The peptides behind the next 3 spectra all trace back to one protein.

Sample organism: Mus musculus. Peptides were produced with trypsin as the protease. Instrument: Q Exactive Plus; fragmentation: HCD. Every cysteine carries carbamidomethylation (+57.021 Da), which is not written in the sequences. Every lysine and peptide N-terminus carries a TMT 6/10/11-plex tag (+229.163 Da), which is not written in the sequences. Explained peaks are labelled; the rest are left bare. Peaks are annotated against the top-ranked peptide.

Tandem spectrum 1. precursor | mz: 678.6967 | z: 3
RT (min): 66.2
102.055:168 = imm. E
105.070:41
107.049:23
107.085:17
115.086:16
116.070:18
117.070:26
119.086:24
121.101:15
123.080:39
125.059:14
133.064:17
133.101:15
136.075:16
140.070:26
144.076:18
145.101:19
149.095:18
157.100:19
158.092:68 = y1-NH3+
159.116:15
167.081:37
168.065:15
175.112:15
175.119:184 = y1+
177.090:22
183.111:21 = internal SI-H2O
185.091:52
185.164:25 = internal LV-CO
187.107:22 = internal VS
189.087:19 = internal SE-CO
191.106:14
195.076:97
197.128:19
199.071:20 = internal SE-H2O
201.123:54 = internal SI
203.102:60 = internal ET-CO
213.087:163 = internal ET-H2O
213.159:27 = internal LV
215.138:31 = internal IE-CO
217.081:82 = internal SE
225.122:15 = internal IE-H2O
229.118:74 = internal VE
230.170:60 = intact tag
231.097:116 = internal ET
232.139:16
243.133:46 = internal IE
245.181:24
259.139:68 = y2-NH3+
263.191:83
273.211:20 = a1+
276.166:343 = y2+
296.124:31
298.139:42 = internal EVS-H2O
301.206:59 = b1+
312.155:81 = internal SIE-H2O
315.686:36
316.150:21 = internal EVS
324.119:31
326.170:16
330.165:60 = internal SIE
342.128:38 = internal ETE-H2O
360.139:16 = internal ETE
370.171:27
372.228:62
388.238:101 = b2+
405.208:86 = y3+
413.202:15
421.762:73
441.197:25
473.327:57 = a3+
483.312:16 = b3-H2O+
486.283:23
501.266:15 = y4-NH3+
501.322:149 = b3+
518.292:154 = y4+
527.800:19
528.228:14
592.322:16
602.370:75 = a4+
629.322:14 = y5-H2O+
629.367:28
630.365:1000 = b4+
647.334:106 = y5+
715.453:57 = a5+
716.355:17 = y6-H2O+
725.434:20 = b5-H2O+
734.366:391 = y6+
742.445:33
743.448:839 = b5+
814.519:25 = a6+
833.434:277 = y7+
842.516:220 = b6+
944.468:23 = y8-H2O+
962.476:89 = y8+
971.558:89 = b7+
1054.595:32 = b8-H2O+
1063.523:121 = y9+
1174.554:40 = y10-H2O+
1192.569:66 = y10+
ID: ASIELVETEVSELETR
ID confidence: 99%

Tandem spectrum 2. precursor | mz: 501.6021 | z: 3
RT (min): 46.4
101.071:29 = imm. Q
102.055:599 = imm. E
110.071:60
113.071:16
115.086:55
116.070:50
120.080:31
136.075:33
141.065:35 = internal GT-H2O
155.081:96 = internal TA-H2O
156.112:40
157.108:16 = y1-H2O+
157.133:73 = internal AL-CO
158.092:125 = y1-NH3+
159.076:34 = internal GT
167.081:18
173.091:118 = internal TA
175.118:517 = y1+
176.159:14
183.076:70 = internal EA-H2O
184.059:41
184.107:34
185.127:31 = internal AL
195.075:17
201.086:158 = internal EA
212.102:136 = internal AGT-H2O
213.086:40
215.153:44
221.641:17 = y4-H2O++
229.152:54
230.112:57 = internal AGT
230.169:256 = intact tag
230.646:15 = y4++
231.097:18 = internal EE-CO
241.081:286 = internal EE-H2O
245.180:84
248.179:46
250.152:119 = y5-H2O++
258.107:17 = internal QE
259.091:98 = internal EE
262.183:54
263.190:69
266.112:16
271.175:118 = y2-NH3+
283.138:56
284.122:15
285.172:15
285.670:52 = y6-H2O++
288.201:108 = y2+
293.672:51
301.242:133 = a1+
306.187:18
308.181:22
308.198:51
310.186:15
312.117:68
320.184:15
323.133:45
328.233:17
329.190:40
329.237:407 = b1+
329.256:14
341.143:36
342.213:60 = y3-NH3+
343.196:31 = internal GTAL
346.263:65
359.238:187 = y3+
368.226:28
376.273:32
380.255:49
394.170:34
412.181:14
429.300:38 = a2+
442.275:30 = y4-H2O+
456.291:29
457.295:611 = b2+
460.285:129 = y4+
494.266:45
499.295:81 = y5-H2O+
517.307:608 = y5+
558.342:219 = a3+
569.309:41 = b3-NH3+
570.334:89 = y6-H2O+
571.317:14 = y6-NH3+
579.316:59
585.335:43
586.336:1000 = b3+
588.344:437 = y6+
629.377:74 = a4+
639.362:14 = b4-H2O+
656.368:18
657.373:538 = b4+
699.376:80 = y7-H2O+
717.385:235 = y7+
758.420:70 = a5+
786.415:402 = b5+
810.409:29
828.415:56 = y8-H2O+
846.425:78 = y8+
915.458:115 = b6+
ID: VQEAEEAGTALR
ID confidence: 99%

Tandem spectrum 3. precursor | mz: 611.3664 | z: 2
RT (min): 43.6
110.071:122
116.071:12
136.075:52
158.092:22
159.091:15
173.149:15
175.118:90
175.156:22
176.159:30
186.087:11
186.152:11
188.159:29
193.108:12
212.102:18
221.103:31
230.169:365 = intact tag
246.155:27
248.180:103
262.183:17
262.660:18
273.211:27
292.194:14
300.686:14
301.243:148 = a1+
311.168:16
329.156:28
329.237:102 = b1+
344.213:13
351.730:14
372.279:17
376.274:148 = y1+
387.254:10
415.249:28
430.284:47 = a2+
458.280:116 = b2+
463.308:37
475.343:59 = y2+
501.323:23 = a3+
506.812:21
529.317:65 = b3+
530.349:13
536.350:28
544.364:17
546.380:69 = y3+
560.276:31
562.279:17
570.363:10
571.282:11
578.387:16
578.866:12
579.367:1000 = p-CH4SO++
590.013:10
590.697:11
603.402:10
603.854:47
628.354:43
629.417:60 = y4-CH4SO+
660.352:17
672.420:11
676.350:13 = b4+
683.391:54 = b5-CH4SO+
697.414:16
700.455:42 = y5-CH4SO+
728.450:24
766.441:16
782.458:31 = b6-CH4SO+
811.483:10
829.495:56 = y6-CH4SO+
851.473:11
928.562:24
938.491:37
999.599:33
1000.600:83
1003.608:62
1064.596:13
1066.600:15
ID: VEAM[+15.9949]AVK
ID confidence: 99%

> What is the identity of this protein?
Arf-GAP with coiled-coil, ANK repeat and PH domain-containing protein 1 (Acap1, Q8K2H4).

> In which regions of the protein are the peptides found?
ASIELVETEVSELETR (19-34), VQEAEEAGTALR (149-160), VEAMAVK (489-495).

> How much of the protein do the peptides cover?
Sequence coverage: 35/740 residues, 5%.